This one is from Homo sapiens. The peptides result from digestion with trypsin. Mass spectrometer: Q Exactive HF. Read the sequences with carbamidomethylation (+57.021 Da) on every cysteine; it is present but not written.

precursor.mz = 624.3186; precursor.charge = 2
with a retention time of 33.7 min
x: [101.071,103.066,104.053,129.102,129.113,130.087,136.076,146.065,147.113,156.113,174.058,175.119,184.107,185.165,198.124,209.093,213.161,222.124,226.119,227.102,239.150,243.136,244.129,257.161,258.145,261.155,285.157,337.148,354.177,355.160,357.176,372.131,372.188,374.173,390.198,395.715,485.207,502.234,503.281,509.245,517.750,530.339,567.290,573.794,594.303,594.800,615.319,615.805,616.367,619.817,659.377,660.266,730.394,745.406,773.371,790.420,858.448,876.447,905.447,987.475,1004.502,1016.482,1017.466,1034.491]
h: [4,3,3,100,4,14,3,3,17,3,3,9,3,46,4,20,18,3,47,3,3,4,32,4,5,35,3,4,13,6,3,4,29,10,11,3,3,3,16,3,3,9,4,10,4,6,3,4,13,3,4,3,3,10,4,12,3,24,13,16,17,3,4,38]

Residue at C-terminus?
Lysine (K).

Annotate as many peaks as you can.
y1 +K = 147.113; y2 +N = 261.155; y3 +E = 390.198; y4 +L = 503.281; y5 +L = 616.367; y6 +E = 745.406; y7 +M = 876.447; y8 +Q = 1004.502; b2 +DK = 244.129; b3 +Q = 372.188; b8 = 987.475; y1-H2O = 129.102; y1-NH3 = 130.087; b2-H2O = 226.119; b2-NH3 = 227.102; b3-H2O = 354.177; b3-NH3 = 355.160; p-H2O(2+) = 615.319; p-NH3(2+) = 615.805; internal-KQ = 257.161; internal-LEN = 357.176; internal-MEL = 374.173; internal-QMEL = 502.234; imm. Q = 101.071; imm. M = 104.053

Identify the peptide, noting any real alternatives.
DKQMELLENK
Probability correct: 99%

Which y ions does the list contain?
y1, y2, y3, y4, y5, y6, y7 and y8.

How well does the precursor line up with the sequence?
The m/z should be 624.3186 in theory, so the error is -0.1 ppm.